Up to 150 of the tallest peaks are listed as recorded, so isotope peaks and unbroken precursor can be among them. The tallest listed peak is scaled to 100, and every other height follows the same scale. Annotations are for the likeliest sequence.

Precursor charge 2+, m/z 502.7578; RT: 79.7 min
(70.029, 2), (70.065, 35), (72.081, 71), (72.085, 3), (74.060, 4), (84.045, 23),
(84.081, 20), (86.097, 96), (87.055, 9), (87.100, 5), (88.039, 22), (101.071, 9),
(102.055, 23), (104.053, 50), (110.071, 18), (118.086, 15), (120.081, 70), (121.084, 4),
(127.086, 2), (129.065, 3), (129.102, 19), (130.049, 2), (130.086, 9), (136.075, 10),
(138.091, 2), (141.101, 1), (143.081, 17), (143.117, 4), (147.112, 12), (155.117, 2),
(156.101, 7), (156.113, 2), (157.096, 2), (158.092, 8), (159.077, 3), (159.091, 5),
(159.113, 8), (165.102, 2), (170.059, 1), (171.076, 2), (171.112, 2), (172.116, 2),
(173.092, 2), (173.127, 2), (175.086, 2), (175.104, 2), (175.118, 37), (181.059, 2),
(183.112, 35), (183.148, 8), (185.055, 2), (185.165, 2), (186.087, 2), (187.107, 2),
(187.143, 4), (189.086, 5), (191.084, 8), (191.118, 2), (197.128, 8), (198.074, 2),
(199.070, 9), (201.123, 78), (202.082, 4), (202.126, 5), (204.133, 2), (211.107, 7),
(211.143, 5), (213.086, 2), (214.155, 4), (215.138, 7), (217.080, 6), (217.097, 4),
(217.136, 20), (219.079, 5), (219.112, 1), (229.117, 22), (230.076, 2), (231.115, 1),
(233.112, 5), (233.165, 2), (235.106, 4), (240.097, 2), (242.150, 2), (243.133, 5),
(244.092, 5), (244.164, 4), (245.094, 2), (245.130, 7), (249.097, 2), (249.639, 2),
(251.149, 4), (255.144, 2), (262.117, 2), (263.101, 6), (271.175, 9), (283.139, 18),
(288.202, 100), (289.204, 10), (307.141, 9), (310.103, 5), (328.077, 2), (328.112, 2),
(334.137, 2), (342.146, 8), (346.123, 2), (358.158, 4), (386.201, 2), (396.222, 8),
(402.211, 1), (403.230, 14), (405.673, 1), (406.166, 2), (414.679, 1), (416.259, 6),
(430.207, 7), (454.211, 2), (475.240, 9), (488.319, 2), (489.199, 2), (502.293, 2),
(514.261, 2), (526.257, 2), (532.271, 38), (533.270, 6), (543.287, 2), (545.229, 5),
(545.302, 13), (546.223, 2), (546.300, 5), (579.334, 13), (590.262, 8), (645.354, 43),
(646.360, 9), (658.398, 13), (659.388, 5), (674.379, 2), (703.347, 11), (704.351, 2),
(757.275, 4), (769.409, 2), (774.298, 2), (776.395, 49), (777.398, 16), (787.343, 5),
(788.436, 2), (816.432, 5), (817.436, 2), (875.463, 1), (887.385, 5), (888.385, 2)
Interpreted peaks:
y1+ +R	175.118
y2+ +L	288.202
y3+ +D	403.230
y4+ +E	532.271
y5+ +L	645.354
y6+ +M	776.395
y7+ +V	875.463
b2+ +EV	229.117
y1-NH3+	158.092
y2-NH3+	271.175
y3-NH3+	386.201
y4-H2O+	514.261
b2-H2O+	211.107
b3-H2O+	342.146
a1+	102.055
a2+	201.123
internal LE-CO	215.138
internal ML-CO	217.136
internal VM	231.115
internal LE	243.133
internal ML	245.130
internal LED	358.158
internal MLED	489.199
immonium V	72.081
immonium E-H2O	84.045
immonium L/I	86.097
immonium D	88.039
immonium M	104.053
immonium L/I 13C	87.100
a2+ 13C	202.126
y2+ 13C	289.204
y4+ 13C	533.270
y5+ 13C	646.360
y6+ 13C	777.398
Proposed sequence: EVMLEDLR
Posterior probability: 99%
Could also be: none close
PTMs: none
Error: +0.2 ppm
Bond coverage: 7 of 7
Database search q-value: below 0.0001
Precursor neutral mass: 1003.501 Da

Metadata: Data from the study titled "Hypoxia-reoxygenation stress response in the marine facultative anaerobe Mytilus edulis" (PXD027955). The sample material stems from Mytilus edulis. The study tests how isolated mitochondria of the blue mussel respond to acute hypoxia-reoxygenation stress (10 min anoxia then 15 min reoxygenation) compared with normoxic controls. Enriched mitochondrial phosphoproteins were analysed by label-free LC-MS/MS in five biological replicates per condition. Peptides were generated by digestion with trypsin. The peptides were measured on Q Exactive.